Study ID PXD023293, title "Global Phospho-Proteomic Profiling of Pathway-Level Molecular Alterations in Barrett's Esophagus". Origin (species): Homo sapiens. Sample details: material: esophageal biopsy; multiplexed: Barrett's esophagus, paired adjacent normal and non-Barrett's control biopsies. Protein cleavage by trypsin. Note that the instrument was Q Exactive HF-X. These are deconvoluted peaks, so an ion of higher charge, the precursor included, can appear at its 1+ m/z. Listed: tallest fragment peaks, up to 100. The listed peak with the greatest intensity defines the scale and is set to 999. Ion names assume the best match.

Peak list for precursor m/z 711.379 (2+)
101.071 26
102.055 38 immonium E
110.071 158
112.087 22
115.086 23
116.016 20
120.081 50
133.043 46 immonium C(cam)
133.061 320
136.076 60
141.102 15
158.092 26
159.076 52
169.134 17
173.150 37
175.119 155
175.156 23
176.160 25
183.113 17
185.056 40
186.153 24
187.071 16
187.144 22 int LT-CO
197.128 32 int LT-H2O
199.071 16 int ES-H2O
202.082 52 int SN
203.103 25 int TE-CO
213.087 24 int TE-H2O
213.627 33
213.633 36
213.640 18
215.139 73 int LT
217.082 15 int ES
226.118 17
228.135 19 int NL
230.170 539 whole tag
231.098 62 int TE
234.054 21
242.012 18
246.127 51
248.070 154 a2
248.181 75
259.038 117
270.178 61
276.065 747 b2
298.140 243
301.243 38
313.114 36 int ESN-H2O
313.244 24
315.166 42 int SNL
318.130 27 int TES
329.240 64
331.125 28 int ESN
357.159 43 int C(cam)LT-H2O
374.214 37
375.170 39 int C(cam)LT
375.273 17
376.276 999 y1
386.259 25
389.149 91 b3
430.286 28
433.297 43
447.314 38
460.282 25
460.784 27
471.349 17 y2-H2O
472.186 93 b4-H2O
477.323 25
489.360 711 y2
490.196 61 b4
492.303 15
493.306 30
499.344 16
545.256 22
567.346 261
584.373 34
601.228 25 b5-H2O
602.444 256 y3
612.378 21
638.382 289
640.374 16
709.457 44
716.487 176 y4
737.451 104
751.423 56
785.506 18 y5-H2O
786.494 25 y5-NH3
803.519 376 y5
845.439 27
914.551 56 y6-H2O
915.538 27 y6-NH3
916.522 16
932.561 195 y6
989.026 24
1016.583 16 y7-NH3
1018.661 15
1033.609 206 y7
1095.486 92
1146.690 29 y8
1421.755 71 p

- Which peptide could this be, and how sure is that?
  DC(cam)LTESNLIK(tmt), near certain

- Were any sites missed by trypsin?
  None.